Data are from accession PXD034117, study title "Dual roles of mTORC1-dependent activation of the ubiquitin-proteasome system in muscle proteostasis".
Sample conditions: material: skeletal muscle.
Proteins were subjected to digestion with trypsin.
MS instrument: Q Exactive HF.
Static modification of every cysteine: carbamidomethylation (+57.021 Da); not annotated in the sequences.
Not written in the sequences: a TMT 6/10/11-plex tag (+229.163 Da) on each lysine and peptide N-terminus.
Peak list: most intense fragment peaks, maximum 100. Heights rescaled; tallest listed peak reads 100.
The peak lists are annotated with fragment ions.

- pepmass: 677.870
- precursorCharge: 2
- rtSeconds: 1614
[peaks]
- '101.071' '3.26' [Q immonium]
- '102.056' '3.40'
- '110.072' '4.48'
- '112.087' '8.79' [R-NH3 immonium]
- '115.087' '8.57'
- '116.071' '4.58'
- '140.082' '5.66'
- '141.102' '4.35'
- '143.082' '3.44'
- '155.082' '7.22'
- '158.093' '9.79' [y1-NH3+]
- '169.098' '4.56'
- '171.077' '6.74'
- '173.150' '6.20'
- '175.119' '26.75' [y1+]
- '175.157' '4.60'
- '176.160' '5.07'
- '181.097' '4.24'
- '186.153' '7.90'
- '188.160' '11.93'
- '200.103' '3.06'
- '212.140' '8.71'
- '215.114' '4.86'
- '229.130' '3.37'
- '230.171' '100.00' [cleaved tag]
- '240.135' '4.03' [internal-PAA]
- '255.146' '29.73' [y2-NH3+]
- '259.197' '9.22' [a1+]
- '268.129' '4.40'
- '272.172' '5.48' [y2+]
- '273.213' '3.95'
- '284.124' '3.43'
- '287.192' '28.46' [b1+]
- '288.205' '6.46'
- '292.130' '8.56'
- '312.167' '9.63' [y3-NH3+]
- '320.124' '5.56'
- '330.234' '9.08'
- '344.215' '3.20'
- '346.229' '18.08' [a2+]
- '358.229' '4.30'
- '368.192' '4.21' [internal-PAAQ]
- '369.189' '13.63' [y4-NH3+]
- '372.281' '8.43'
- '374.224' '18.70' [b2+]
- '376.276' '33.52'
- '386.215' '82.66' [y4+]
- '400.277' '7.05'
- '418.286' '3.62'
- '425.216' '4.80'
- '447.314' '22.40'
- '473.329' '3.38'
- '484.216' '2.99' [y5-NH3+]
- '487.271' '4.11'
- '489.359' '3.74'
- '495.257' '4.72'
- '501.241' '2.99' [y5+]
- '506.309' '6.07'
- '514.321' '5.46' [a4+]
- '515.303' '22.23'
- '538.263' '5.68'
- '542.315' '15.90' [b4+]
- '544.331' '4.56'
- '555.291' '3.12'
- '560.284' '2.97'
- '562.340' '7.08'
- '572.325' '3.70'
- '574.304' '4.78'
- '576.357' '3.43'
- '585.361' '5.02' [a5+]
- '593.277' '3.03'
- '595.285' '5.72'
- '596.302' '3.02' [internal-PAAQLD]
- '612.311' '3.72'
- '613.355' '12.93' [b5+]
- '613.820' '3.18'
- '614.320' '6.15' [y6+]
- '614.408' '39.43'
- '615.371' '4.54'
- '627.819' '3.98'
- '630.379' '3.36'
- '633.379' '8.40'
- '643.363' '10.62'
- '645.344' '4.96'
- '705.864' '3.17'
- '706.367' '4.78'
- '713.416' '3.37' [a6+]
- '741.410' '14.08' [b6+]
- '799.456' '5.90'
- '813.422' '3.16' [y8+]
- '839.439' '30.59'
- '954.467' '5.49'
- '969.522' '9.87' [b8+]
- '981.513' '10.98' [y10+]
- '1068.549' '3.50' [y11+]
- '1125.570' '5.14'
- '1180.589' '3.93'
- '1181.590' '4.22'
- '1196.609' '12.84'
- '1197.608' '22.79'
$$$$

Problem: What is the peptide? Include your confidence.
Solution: GSPAAQLDGGPR - very high, 99%

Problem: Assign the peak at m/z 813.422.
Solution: The signal at m/z 813.422 is annotated y8+: the last 8 residues (AQLDGGPR), charge 1+.

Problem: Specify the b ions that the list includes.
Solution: b1, b2, b4, b5, b6 and b8.

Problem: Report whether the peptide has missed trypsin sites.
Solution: None.